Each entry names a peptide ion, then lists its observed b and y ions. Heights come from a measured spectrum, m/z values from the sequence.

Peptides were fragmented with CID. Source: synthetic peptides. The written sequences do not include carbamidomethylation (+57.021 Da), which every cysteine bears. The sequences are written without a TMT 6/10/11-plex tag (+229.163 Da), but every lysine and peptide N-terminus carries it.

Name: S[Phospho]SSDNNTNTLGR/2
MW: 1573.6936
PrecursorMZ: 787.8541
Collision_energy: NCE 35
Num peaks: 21
232.140 4 y2
345.224 4 y3
397.169 11 b1
446.272 7 y4
484.201 2 b2
560.315 6 y5
571.233 3 b3
661.363 15 y6
686.260 37 b4
775.406 8 y7
800.302 5 b5
889.449 100 y8
914.345 6 b6
1004.476 13 y9
1015.393 3 b7
1091.508 11 y10
1129.436 5 b8
1178.540 40 y11
1230.484 2 b9
1343.568 2 b10
1400.589 2 b11

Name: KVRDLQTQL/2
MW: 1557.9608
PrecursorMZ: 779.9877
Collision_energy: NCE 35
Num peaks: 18
361.208 4 y3
479.316 42 b4^2+
489.267 1 y4
535.858 7 b5^2+
587.428 12 b1
599.887 24 b6^2+
602.351 5 y5
650.411 15 b7^2+
686.497 6 b2
714.440 100 b8^2+
717.378 2 y6
842.598 4 b3
873.479 6 y7
957.625 32 b4
972.547 9 y8
1070.709 3 b5
1198.767 7 b6
1299.815 3 b7

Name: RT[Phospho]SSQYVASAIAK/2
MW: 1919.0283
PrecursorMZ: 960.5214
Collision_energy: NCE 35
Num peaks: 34
376.276 76 y1
386.271 23 b1
444.789 2 y7^2+
447.313 61 y2
560.397 24 y3
566.273 5 b7^2+
567.285 1 b2
590.350 5 y9^2+
601.792 6 b8^2+
631.434 41 y4
633.866 2 y10^2+
645.308 3 b9^2+
654.317 4 b3
677.382 3 y11^2+
680.827 6 b10^2+
718.466 47 y5
737.369 7 b11^2+
741.349 7 b4
772.887 52 b12^2+
789.503 76 y6
869.408 30 b5
888.572 48 y7
1032.471 30 b6
1051.635 59 y8
1131.540 46 b7
1179.693 26 y9
1202.577 37 b8
1266.725 36 y10
1289.609 3 b9
1353.758 100 y11
1360.646 16 b10
1473.730 44 b11
1534.772 9 y12
1544.767 51 b12

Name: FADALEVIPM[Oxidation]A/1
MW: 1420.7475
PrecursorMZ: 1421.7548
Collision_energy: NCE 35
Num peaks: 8
563.303 9 b3
634.340 4 b4
747.424 8 b5
876.466 25 b6
974.486 2 y9
975.535 57 b7
1088.619 100 b8
1332.707 2 b10

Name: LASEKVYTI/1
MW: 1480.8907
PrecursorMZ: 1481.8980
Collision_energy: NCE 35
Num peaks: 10
501.323 2 b3
630.366 7 b4
852.539 16 y5
981.582 4 y6
987.624 90 b5
1068.614 12 y7
1086.692 100 b6
1139.651 18 y8
1249.756 91 b7
1350.803 54 b8

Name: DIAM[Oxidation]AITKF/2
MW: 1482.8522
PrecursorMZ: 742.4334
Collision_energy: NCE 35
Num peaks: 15
345.197 79 b1
458.281 51 b2
513.796 3 y7^2+
523.344 44 y2
529.318 61 b3
624.392 77 y3
659.894 100 b8^2+
676.354 25 b4
747.391 18 b5
808.513 51 y5
860.475 33 b6
955.548 19 y6
961.523 16 b7
1026.586 31 y7
1139.670 32 y8

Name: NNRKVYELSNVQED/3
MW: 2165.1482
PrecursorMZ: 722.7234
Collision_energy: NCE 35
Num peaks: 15
391.146 3 y3
458.256 3 b2
535.845 1 b5^2+
614.357 1 b3
617.377 5 b6^2+
681.898 23 b7^2+
691.289 7 y6
738.440 8 b8^2+
781.956 12 b9^2+
804.373 1 y7
838.978 100 b10^2+
888.512 70 b11^2+
911.978 1 y13^2+
952.541 65 b12^2+
1017.063 3 b13^2+

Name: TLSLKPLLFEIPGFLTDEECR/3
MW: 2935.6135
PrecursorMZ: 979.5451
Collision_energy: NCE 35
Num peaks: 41
331.218 1 b1
335.150 3 y2
444.302 1 b2
464.192 2 y3
501.342 15 b5^2+
531.334 2 b3
593.235 10 y4
606.410 13 b7^2+
612.272 7 y10^2+
644.418 1 b4
662.952 13 b8^2+
668.814 2 y11^2+
708.262 2 y5
736.486 9 b9^2+
801.008 100 b10^2+
809.309 4 y6
857.550 77 b11^2+
906.076 2 b12^2+
922.393 4 y7
934.587 2 b13^2+
968.480 1 y16^2+
1001.676 5 b5
1008.121 2 b14^2+
1064.663 2 b15^2+
1069.462 2 y8
1126.483 4 y9
1147.109 2 y17^2+
1172.700 7 b17^2+
1203.651 2 y18^2+
1223.536 53 y10
1237.222 2 b18^2+
1247.167 3 y19^2+
1301.743 4 b19^2+
1303.709 3 y20^2+
1336.620 5 y11
1381.758 3 b20^2+
1465.663 3 y12
1601.008 1 b10
1612.731 5 y13
1714.092 4 b11
1935.952 3 y16

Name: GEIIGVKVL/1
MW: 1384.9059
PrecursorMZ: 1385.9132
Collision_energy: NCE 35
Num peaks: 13
416.234 5 b2
529.318 9 b3
588.428 13 y3
642.402 13 b4
687.497 4 y4
699.424 17 b5
744.518 23 y5
798.492 20 b6
857.602 12 y6
970.686 11 y7
1099.729 4 y8
1155.750 100 b7
1254.819 85 b8

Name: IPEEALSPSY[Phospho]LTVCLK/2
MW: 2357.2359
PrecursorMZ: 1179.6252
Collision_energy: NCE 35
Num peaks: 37
343.254 19 b1
376.276 16 y1
440.307 1 b2
489.360 10 y2
569.350 15 b3
646.830 1 y8^2+
649.390 54 y3
695.356 3 y9^2+
698.392 31 b4
738.872 2 y10^2+
748.459 14 y4
769.429 42 b5
795.414 2 y11^2+
830.933 1 y12^2+
849.507 19 y5
882.513 78 b6
895.454 4 y13^2+
959.975 8 y14^2+
962.591 15 y6
969.545 76 b7
1008.502 32 y15^2+
1066.598 7 b8
1153.630 9 b9
1205.620 6 y7
1292.652 21 y8
1389.705 100 y9
1396.660 9 b10
1476.737 76 y10
1509.744 10 b11
1589.821 25 y11
1610.792 2 b12
1660.858 24 y12
1709.860 9 b13
1789.901 3 y13
1869.891 5 b14
1918.943 14 y14
1982.975 8 b15

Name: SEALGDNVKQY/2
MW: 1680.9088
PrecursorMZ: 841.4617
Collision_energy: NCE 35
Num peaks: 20
317.202 7 b1
446.245 25 b2
517.282 26 b3
630.366 24 b4
667.398 21 y3
683.364 1 y10^2+
686.895 50 b9^2+
687.387 45 b5
750.925 100 b10^2+
766.466 9 y4
802.414 87 b6
880.509 74 y5
916.457 9 b7
995.536 8 y6
1015.526 13 b8
1052.557 37 y7
1165.641 16 y8
1236.679 18 y9
1365.721 5 y10
1372.784 2 b9